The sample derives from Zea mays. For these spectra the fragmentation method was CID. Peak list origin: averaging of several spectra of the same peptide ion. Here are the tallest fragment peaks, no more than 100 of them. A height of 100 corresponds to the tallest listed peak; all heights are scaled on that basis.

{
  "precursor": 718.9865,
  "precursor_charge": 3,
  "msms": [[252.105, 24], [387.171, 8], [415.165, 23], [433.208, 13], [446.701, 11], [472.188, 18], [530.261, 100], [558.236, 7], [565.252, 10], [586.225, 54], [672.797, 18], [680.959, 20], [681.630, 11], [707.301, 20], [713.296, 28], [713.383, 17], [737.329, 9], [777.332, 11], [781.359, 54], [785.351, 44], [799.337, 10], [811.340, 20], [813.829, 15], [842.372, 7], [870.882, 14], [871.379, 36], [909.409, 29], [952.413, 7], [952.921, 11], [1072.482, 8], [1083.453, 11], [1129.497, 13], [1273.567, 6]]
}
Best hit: GGHYGNPGAAGSGYQGGHPGSNR
Confidence: secure
Modifications: none
Formula: C89H127N33O31
Intensity explained: 80%
Bonds covered: 12 of 22
Stretches of unproven order: P7-A9, A10-S12, G16-H18, G20-R23
Peaks accounted for:
433.208,y4+
530.261,y5+
781.359,y8+
909.409,y9+
1072.482,y10+
1129.497,y11+
565.252,y11++
672.797,y14++
785.351,y17++
842.372,y18++
870.882,y19++
952.413,y20++
680.959,y21+++
252.105,b3+
415.165,b4+
472.188,b5+
586.225,b6+
811.340,b9+
1083.453,b13+
446.701,y9-NH3++
387.171,a4+
558.236,a6+
713.296,p-NH3+++
952.921,y20++ isotope